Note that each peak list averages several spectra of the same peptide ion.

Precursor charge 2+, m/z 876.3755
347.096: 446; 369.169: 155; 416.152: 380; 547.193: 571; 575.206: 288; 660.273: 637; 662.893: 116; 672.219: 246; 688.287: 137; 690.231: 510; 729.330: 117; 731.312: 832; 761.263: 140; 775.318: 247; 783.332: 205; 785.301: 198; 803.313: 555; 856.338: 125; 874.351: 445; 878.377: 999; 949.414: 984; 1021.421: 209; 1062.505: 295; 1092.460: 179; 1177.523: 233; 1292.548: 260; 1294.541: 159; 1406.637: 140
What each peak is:
* 347.096 = b3
* 416.152 = y3
* 547.193 = y4
* 575.206 = b5
* 660.273 = y5
* 672.219 = b6-H2O
* 690.231 = b6
* 731.312 = y6
* 775.318 = a7
* 783.332 = y13++
* 785.301 = b7-H2O
* 803.313 = b7
* 856.338 = b8-H2O
* 874.351 = b8
* 878.377 = y7
* 949.414 = y8
* 1021.421 = b9
* 1062.505 = y9
* 1092.460 = b10
* 1177.523 = y10
* 1292.548 = y11
Top hit: ADC[+57.0215]LDDLAFAIMHEM [secure]
Elemental formula: C74H114N18O25S3
Intensity explained: 90%

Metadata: Origin (species): Zea mays. Precursor fragmentation: CID.